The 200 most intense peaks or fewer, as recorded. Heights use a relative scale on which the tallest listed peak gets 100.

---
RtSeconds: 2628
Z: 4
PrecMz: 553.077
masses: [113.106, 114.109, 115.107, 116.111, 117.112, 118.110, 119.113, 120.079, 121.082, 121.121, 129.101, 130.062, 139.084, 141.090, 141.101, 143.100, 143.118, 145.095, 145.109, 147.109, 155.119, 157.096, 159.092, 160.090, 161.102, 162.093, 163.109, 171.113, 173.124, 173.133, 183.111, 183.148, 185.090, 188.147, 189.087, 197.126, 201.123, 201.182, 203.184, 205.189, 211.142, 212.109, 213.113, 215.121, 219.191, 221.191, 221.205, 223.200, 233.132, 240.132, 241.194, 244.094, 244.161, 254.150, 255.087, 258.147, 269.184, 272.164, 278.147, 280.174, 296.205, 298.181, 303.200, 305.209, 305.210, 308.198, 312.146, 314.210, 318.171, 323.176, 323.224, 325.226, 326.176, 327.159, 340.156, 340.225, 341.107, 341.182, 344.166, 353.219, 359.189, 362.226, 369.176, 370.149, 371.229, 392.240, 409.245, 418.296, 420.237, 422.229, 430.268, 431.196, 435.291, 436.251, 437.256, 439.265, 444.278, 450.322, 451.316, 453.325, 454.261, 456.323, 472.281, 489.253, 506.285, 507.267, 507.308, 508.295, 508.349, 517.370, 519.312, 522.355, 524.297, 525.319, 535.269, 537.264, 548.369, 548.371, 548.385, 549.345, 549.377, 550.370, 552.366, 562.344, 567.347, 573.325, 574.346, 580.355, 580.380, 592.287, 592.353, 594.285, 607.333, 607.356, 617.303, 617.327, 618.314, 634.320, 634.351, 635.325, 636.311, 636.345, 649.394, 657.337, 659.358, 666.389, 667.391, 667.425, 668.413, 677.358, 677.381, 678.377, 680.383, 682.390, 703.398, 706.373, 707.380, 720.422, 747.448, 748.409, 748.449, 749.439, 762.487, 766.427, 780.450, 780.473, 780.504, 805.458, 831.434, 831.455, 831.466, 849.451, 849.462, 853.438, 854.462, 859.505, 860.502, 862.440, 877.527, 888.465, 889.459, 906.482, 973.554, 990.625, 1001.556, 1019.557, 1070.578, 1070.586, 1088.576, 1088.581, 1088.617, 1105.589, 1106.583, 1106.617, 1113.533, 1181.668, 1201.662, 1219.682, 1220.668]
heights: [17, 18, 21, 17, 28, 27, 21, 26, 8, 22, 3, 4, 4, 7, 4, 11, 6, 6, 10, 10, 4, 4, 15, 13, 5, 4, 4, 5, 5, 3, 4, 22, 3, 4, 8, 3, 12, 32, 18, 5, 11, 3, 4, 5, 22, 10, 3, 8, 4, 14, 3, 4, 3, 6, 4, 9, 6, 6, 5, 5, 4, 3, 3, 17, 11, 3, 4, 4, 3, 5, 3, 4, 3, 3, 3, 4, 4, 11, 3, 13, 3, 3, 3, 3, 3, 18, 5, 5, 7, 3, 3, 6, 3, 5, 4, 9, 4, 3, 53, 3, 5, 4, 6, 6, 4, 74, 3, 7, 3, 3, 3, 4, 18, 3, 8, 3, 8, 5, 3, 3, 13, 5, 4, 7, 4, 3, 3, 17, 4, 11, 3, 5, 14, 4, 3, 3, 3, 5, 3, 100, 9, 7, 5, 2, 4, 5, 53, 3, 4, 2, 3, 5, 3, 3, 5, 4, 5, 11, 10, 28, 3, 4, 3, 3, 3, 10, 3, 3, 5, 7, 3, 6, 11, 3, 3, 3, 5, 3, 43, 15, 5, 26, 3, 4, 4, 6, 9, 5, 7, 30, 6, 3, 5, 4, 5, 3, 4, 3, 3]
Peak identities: 451.316 y1; 580.355 y2; 667.391 y3; 780.473 y4; 877.527 y5; 439.265 y5²⁺; 990.625 y6; 392.240 b1; 507.267 b2; 635.325 b3; 748.409 b4; 849.462 b5; 906.482 b6; 1019.557 b7; 1106.583 b8; 1219.682 b9; 562.344 y2-H2O; 859.505 y5-H2O; 860.502 y5-NH3; 430.268 y5-H2O²⁺; 489.253 b2-H2O; 617.327 b3-H2O; 831.455 b5-H2O; 888.465 b6-H2O; 1001.556 b7-H2O; 1088.581 b8-H2O; 1201.662 b9-H2O; 607.333 a3; 143.118 int GL-CO; 171.113 int GL; 183.111 int LS-H2O; 183.148 int LP-CO; 201.123 int LS; 211.142 int LP; 244.094 int DQ; 359.189 int TGLS; 371.229 int GLSL; 305.210 intact tag; 113.106 reporter ion; 114.109 reporter ion; 115.107 reporter ion; 116.111 reporter ion; 117.112 reporter ion; 118.110 reporter ion; 119.113 reporter ion; 121.121 reporter ion
Best match: [iTRAQ8plex]-SDQLTGLSLLPLSEK[iTRAQ8plex] (confidence 0.99)
Modifications: an iTRAQ 8-plex tag on the N-terminus and an iTRAQ 8-plex tag on K15
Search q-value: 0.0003
Protein: Plectin (Plec, Q9QXS1)
Order not shown by the fragments: none

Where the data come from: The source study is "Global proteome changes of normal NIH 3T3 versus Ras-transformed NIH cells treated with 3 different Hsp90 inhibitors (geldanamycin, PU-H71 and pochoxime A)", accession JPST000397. The sample originates from Mus musculus. Recorded for this sample: material: cultured fibroblast cells; time: 24 h treatment; medium: DMEM with 10% fetal bovine serum; mixed in run: normal NIH-3T3 and Ras-transformed NIH-3T3 cells treated with vehicle (DMSO), geldanamycin, PU-H71 or pochoxime A. Digestion: trypsin. The peptides were measured on TripleTOF 5600.